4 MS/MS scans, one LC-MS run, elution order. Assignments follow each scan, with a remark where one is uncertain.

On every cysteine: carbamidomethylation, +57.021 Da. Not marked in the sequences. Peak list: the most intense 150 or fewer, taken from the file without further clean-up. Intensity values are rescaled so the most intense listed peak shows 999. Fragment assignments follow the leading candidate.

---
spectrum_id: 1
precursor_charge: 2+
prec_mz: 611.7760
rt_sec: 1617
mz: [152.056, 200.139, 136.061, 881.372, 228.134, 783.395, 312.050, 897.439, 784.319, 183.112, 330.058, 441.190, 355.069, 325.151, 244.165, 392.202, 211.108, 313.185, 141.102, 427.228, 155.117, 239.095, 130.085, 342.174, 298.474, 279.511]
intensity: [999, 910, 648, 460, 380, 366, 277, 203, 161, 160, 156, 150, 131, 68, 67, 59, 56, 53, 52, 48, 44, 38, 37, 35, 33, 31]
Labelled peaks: 130.085 y(1)-NH3, 200.139 a(2), 211.108 b(2)-NH3, 228.134 b(2), 244.165 y(2), 313.185 y(3)-H3PO4, 325.151 b(3)-NH3, 342.174 b(3), 392.202 y(8)-H3PO4^2, 427.228 y(4)-H3PO4, 441.190 y(8)^2, 783.395 y(8)-H3PO4, 784.319 y(7), 881.372 y(8), 897.439 y(9)-H3PO4
Peptide: NINPSTANS[Phospho]PK [high, 98%]
Modifications: phosphorylation on S9
Precursor error: -1.3 ppm
Source protein: Transcriptional coactivator YAP1 (YAP1, P46937)
Position in protein: 332-342
Order not fixed by the main ion series: N1-I2, S5-S9, P10-K11

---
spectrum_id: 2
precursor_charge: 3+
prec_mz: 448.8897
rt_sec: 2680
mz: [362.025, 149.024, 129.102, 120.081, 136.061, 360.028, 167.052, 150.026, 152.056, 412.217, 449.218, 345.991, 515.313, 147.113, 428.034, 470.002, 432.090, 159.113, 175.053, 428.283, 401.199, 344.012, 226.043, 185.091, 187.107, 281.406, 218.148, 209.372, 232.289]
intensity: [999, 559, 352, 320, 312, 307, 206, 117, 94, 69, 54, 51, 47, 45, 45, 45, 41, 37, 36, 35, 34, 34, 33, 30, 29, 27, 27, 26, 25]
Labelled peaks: 129.102 y(1)-H2O, 147.113 y(1), 218.148 y(2), 428.283 y(4), 515.313 y(5)
Peptide: S[Phospho]PSDLHISPLAK [very low, 30%]; else SPS[Phospho]DLHISPLAK [very low, 30%]; else SPSDLHIS[Phospho]PLAK [very low, 25%]
Source protein: Protein Wiz (WIZ, O95785)
Position in protein: 1127-1138

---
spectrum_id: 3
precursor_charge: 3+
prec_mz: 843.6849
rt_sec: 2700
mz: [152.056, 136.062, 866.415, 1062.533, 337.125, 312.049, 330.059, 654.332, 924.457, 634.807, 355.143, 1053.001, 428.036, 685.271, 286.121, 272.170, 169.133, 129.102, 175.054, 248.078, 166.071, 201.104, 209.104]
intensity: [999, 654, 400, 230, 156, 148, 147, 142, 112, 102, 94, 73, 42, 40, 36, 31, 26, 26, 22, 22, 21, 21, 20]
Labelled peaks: 201.104 a(2), 272.170 y(2), 286.121 b(3), 634.807 y(12)-H3PO4^2, 654.332 y(6), 685.271 b(13)-H3PO4^2, 866.415 y(8), 924.457 y(18)-H3PO4^2, 1062.533 y(10)
Peptide: MPGMS[Phospho]PANPSLHS[Phospho]PVPDASHSPR [fairly high, 85%]
Modifications: phosphorylation on S5 and phosphorylation on S13
Precursor error: -2.0 ppm
Source protein: Mediator of RNA polymerase II transcription subunit 14 (MED14, O60244)
Position in protein: 1124-1146
Order not fixed by the main ion series: M1-G3, M4-S13, P14-V15, P16-D17, A18-S21, P22-R23

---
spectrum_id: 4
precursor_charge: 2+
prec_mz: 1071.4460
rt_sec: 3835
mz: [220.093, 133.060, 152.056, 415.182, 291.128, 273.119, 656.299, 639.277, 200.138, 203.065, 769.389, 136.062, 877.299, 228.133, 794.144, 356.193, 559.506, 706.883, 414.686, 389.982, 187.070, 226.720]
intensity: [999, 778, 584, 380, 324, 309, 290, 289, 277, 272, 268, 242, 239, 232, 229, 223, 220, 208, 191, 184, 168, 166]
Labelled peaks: 133.060 y(1), 187.070 int. GE, 200.138 a(2), 203.065 y(2)-NH3, 220.093 y(2), 228.133 b(2), 273.119 y(3)-H2O, 291.128 y(3), 356.193 b(3), 415.182 int. DLGE, 639.277 b(6)-NH3, 656.299 b(6), 769.389 b(7)
Peptide: NLQDGQIS[Phospho]DTGDLGEDIASN [low, 55%]; else NLQDGQISDT[Phospho]GDLGEDIASN [very low, 35%]
Source protein: Kinesin-like protein KIF21A (KIF21A, Q7Z4S6)
Position in protein: 1655-1674

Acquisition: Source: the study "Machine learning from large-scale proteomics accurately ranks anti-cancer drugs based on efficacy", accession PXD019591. Taxonomy: Homo sapiens. Urea lysis, trypsin digestion, Oasis HLB desalting, TiO2 phosphopeptide enrichment; LC-MS/MS on Dionex UltiMate 3000 with Q Exactive Plus, 60 min gradient, data-dependent HCD acquisition. Sample conditions: material: cancer cell line. Proteins were digested with trypsin. MS/MS acquired on Q Exactive Plus.